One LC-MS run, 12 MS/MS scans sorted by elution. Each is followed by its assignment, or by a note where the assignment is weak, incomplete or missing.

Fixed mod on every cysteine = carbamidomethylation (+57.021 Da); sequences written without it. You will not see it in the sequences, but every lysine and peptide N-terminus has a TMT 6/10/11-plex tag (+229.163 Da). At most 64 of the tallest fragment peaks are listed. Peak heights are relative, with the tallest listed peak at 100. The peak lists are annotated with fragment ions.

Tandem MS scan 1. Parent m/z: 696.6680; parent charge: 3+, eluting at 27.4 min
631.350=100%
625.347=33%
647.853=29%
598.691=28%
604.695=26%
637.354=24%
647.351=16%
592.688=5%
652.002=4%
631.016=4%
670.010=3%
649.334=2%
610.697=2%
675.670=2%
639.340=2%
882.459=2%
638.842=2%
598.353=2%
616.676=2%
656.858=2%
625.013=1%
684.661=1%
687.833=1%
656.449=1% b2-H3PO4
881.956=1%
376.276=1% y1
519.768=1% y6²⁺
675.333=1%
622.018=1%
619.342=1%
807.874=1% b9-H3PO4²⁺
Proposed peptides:
1. KS(ph)S(ph)EHTRTS(ph)K, probability 0.35
2. KS(ph)S(ph)EHTRT(ph)SK, probability 0.15
3. KS(ph)S(ph)EHT(ph)RTSK, probability 0.15

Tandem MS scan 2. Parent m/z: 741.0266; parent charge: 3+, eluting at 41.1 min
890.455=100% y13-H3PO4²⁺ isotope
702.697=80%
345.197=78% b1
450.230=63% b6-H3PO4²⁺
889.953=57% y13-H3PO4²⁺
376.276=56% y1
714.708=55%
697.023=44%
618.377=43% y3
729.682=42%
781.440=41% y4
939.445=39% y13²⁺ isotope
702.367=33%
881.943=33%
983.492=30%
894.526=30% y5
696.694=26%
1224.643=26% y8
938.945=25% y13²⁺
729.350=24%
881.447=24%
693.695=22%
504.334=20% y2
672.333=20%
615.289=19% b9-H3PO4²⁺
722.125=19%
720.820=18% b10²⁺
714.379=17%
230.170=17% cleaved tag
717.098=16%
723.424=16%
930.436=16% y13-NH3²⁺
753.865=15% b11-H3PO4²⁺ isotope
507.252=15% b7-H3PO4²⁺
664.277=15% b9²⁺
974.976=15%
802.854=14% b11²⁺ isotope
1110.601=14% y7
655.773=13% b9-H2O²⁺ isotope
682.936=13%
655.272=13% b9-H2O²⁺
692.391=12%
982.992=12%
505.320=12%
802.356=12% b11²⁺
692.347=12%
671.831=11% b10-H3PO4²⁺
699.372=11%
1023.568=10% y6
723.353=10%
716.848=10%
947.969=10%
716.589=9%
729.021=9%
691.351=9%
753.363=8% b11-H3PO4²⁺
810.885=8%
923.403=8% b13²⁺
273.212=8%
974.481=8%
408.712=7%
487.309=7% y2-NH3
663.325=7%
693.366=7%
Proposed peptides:
1. N(deam)NRS(ph)NTNSELYNQK, probability 0.90
Modifications: deamidation on N1 and phosphorylation on S4 | Matched intensity: 54% | Bonds covered: 9 of 13 | Residues whose order the peaks leave open: N2-T6

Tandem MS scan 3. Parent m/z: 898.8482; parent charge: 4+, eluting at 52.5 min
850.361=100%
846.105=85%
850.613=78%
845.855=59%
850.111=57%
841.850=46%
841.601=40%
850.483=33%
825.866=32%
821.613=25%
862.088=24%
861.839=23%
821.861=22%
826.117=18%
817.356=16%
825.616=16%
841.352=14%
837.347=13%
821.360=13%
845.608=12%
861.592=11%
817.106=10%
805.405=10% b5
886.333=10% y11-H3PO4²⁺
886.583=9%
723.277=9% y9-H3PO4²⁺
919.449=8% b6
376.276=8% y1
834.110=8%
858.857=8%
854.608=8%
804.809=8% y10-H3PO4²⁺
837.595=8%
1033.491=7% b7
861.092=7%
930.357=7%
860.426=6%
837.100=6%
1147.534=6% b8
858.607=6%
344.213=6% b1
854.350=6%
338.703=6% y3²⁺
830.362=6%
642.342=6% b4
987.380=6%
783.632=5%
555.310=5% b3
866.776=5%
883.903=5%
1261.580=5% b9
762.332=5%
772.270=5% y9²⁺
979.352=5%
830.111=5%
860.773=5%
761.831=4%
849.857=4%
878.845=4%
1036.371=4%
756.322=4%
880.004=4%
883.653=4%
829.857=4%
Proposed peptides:
1. NPNSYNNNNNM(ox)NSYYS(ph)HNS(ph)S(ph)DYHK, probability 0.50
2. NPNSYNNNNNM(ox)NSYYS(ph)HNSS(ph)DY(ph)HK, probability 0.10
3. NPNSYNNNNNM(ox)NSYYSHNS(ph)S(ph)DY(ph)HK, probability 0.10
4. NPNSYNNNNNM(ox)NSYYS(ph)HNS(ph)SDY(ph)HK, probability 0.10

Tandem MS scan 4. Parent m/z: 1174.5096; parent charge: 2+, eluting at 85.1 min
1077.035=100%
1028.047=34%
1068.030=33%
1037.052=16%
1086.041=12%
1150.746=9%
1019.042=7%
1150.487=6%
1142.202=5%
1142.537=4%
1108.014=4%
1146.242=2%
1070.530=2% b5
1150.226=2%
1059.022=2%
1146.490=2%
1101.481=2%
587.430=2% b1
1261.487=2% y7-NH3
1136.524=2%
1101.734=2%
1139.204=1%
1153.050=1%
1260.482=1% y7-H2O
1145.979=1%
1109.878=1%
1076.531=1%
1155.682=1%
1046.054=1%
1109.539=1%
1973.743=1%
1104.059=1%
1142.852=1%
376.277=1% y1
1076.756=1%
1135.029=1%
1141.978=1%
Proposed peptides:
1. KSS(ph)NDEFS(ph)S(ph)YEK, probability 0.20
2. KS(ph)SNDEFS(ph)S(ph)YEK, probability 0.20

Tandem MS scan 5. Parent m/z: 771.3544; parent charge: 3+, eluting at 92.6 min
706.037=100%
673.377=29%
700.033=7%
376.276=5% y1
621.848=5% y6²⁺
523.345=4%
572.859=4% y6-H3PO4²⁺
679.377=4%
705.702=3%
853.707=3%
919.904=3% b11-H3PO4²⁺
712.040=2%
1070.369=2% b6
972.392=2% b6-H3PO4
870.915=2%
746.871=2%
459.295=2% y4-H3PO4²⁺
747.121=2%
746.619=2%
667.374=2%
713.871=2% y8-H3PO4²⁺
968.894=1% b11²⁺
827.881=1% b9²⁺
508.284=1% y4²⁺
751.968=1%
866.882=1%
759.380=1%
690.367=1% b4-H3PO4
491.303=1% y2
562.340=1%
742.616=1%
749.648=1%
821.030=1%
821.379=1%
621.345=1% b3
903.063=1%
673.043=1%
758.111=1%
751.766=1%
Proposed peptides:
1. DIYS(ph)S(ph)DNIKS(ph)DK, probability 0.90
Modifications: phosphorylation on S4, phosphorylation on S5 and phosphorylation on S10 | Matched intensity: 15% | Bonds covered: 6 of 11 | Residues whose order the peaks leave open: D1-Y3, S4-D6, N7-I8

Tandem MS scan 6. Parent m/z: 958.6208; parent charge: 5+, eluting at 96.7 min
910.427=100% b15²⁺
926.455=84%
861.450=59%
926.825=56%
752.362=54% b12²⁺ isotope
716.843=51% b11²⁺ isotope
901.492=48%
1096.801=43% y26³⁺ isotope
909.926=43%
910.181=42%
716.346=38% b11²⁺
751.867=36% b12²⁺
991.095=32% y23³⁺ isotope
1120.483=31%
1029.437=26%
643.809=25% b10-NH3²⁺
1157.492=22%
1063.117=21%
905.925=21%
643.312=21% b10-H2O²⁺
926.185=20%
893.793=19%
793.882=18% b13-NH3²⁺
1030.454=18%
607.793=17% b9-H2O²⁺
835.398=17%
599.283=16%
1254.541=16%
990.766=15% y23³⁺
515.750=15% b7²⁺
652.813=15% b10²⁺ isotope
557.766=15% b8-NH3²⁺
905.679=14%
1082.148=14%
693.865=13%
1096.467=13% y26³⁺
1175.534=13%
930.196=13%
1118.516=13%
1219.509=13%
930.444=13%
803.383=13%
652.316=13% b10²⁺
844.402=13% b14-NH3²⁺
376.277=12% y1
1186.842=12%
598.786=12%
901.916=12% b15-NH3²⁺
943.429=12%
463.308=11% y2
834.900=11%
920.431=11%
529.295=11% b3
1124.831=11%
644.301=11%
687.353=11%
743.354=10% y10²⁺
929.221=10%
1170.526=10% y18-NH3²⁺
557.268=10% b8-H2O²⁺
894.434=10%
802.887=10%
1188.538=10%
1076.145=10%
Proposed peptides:
1. NANHSNYTTAQATTN(deam)GY(ph)EAIGENTFEHGTSFENCFHSK, probability 0.55

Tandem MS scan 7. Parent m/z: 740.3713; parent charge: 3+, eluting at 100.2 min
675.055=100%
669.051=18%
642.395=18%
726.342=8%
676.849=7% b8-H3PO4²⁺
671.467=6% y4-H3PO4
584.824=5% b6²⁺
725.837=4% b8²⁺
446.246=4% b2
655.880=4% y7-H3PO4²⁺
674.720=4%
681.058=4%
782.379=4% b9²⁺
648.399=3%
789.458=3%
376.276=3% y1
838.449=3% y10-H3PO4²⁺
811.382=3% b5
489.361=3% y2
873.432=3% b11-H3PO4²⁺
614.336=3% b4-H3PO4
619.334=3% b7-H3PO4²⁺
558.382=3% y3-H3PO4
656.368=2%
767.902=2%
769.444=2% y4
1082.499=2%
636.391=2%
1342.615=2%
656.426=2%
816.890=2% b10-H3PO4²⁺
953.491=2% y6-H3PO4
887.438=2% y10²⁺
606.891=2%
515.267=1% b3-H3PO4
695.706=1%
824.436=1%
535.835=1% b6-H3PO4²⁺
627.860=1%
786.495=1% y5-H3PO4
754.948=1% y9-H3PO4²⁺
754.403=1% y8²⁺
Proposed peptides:
1. TDS(ph)VVKS(ph)DIS(ph)LK, probability 0.99
Modifications: phosphorylation on S3, phosphorylation on S7 and phosphorylation on S10 | Matched intensity: 28% | Bonds covered: 8 of 11 | Residues whose order the peaks leave open: T1-D2, S3-V4, S7-D8

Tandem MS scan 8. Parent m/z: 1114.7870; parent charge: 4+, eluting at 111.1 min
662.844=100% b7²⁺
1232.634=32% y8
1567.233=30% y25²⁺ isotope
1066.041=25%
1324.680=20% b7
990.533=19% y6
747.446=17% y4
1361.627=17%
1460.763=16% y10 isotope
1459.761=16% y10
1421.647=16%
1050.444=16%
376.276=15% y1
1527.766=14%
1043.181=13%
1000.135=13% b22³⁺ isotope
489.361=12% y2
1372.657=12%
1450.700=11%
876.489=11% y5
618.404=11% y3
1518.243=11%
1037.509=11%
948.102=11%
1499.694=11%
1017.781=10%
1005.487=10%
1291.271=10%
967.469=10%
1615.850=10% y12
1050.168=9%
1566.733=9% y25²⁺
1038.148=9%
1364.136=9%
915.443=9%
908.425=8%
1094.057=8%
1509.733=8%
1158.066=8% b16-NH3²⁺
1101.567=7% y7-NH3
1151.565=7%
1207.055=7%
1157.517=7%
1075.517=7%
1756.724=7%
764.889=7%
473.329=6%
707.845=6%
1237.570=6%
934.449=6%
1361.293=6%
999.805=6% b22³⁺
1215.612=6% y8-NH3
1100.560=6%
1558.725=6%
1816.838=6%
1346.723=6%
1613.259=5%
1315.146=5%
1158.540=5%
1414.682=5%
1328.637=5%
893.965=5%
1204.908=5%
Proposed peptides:
1. KESNYEDPHLNACLSDS(ph)NIDGVNINQNEEELK, probability 0.45
2. KESNYEDPHLNACLS(ph)DSNIDGVNINQNEEELK, probability 0.45

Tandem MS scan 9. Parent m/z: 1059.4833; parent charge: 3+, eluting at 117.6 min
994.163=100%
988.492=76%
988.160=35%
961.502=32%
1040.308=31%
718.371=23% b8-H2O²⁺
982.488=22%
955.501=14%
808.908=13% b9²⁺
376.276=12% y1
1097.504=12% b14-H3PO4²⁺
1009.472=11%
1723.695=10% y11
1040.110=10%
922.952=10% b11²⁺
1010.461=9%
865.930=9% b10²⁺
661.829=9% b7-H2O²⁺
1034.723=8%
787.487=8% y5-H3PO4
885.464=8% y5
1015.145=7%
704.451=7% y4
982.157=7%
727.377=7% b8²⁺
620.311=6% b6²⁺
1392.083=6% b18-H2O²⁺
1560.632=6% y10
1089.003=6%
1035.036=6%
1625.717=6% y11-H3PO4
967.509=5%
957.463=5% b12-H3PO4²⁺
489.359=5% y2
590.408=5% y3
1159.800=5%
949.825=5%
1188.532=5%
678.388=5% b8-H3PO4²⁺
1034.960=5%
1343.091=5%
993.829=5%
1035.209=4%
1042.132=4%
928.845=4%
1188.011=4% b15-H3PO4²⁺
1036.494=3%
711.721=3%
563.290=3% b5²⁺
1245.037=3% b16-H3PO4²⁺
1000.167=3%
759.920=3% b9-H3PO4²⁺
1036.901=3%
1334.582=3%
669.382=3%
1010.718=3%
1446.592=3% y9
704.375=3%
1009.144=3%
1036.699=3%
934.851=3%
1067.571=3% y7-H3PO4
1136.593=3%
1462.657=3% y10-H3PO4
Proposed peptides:
1. KNS(ph)EQNTIYNNS(ph)S(ph)IT(ph)NTIK, probability 0.90
Modifications: phosphorylation on S3, phosphorylation on S12, phosphorylation on S13 and phosphorylation on T15 | Matched intensity: 30% | Bonds covered: 11 of 18 | Residues whose order the peaks leave open: K1-Q5, T7-I8, S12-I14

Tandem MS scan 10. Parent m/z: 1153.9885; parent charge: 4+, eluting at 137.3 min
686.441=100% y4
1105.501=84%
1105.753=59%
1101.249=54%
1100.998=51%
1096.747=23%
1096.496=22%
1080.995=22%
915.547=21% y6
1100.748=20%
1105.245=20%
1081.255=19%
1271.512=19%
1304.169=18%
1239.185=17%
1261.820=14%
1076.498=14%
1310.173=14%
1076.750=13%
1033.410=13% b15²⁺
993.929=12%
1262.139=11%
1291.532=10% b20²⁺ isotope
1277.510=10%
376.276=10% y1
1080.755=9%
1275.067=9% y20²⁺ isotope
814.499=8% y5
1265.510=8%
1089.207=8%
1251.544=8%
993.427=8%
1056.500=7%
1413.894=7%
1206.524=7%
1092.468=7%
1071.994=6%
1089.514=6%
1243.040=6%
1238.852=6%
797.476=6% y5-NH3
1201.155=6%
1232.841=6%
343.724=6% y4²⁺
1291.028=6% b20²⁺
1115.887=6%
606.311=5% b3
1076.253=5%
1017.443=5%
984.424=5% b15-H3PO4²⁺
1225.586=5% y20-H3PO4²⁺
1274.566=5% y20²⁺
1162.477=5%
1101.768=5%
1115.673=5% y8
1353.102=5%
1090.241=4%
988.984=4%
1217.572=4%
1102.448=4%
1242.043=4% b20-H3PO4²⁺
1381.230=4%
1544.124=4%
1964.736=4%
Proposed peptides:
1. NFDET(ph)SETHAES(ph)ATRPFGVDGYS(ph)S(ph)ESFSITQPNVK, probability 0.20
2. NFDET(ph)SETHAES(ph)ATRPFGVDGYS(ph)SES(ph)FSITQPNVK, probability 0.20

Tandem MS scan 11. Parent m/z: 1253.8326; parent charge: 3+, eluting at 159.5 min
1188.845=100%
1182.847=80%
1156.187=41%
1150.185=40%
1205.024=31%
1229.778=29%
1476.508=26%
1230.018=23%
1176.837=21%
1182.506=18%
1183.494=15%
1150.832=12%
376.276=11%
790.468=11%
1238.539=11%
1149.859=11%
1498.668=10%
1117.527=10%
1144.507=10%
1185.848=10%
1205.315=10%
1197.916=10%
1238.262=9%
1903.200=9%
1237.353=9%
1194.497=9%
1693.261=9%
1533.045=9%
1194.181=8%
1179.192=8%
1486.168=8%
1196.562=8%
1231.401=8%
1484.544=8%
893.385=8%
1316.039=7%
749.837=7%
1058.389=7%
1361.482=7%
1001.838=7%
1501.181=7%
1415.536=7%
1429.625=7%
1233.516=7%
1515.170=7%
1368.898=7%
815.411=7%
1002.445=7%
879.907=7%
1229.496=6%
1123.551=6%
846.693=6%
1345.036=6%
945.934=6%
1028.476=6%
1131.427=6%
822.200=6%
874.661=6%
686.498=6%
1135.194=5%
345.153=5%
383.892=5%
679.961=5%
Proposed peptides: not identified

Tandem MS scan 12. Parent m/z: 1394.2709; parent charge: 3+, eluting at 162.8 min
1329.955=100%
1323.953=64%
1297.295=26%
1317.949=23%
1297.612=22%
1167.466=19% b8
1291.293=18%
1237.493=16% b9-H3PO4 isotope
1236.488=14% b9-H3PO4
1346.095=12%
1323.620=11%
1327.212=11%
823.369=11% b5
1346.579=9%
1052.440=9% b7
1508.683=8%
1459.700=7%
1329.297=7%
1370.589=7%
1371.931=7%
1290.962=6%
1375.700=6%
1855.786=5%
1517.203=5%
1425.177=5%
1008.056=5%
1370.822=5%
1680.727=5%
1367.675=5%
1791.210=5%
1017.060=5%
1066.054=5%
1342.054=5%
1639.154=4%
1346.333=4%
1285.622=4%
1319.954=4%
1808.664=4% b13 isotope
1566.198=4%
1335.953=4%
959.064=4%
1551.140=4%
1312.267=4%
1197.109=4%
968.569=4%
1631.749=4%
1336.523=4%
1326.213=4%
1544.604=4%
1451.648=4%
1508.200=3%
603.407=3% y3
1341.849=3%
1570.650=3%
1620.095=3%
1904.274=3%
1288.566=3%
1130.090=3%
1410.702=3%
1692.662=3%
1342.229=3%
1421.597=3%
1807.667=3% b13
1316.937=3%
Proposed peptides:
1. EGEYDNDDS(ph)PNFDEDS(ph)SQFKFS(ph)VLNNIK, probability 0.25
2. EGEYDNDDS(ph)PNFDEDSS(ph)QFKFS(ph)VLNNIK, probability 0.20
3. EGEYDNDDS(ph)PNFDEDS(ph)S(ph)QFKFSVLNNIK, probability 0.05

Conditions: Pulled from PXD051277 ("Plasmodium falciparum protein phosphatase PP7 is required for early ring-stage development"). The sample analysed here came from Plasmodium falciparum 3D7. Sample conditions: strain: 3D7 DiCre PP7-HA:loxP; material: schizonts (saponin-lysed parasite pellet); medium: RPMI 1640 with Albumax II in human erythrocytes; extract: SMOAC phosphopeptide enrichment, basic reversed-phase fractionation; tmt channels: vehicle (DMSO) vs rapamycin-induced PP7 disruption, 5 each; fraction: fraction 4. Cleaved with trypsin. Acquisition: CID on Orbitrap Eclipse.